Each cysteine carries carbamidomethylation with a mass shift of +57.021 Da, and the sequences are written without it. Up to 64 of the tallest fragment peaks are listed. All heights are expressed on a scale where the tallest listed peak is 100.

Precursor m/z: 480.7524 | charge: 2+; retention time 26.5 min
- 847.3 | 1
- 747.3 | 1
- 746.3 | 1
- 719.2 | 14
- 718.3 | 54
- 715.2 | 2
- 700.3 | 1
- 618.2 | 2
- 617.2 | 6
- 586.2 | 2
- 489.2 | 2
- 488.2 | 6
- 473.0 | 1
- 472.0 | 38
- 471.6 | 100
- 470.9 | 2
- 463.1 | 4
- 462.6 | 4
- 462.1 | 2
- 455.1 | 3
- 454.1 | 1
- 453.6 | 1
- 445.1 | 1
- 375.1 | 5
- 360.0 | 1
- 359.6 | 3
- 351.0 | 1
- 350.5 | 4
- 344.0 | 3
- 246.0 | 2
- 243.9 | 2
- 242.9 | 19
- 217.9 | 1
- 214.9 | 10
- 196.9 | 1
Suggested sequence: LETEIEAR, confident
PTMs: none | Monoisotopic mass: 959.4924 Da | Error: -2.2 ppm | Bonds covered: 5 of 7
Identified fragments: 214.9: a2+; 242.9: b2+; 246.0: y2+; 344.0: b3+; 359.6: y6++; 375.1: y3+; 455.1: b4-H2O+; 471.6: precursor-H2O++; 488.2: y4+; 489.2: y4+ 13C; 586.2: b5+; 617.2: y5+; 618.2: y5+ 13C; 715.2: b6+; 718.3: y6+; 719.2: y6+ 13C

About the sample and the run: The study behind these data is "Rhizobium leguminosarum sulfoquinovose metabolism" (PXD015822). The sample originates from Rhizobium cf. leguminosarum. Recorded for this sample: material: whole cell lysate; treatment: sulfoquinovose. The sample was digested using trypsin. Instrument: LTQ Orbitrap Elite, CID. MS2 resolution: low (0.5 m/z tolerance).